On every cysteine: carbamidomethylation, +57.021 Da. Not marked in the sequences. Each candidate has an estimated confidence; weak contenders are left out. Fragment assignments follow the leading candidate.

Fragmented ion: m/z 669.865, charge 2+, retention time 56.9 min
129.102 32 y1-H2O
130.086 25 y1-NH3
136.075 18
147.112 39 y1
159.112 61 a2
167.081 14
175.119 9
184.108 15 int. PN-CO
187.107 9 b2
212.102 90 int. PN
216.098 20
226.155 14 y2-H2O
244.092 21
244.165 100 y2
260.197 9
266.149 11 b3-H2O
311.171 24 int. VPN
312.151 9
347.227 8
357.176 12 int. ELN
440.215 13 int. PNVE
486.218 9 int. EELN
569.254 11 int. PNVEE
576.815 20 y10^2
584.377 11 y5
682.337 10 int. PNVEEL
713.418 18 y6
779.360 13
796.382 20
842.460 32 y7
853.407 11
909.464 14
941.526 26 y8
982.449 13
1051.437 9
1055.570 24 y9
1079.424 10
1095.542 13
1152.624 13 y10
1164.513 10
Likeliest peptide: SVPNVEELNIPK
Match confidence: firm
Modifications: none
Elemental formula: C59H99N15O20
Calculated monoisotopic mass: 1337.7191 Da
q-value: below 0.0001
From protein: Beta/gamma crystallin domain-containing protein 3 (Crybg3, Q80W49)
Residues: 442-453
Observed mass: 1337.715 Da

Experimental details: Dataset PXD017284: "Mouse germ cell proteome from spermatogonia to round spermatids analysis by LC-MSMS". The sample is from Mus musculus. Sample details: material: male germ cells; time: round spermatids; fraction: fraction 1. Digestion protease: trypsin. MS/MS on Q Exactive HF, fragmentation by HCD.